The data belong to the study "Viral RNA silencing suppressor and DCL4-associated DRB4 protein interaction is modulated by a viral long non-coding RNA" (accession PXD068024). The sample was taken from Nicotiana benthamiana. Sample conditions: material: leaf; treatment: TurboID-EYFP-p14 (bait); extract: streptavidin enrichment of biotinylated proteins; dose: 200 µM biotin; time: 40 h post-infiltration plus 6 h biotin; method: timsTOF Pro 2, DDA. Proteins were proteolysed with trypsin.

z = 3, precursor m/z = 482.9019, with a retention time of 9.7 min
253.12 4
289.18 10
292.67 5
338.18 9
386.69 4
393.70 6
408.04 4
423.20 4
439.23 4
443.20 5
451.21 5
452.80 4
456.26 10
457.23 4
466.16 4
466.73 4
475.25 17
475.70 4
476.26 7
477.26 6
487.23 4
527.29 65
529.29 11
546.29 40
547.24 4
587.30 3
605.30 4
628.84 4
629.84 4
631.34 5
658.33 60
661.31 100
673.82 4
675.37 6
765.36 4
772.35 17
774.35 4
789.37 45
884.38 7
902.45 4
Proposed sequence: LRGEAMQDAADAAK, probability 0.99
Chemical formula: C58H99N19O22S; Precursor error: -6.5 ppm; Bonds covered: 7 of 13; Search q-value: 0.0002; Residues the ladder does not order: L1-E4, A10-D11, A12-K14
Interpreted peaks: 289.18 is y_3 | 475.25 is y_5 | 546.29 is y_6 | 661.31 is y_7 | 789.37 is y_8 | 456.26 is b_4 | 527.29 is b_5 | 658.33 is b_6 | 393.70 is b_7^2+ | 451.21 is b_8^2+ | 772.35 is y_8-NH3 | 439.23 is b_4-NH3 | 884.38 is b_8-NH3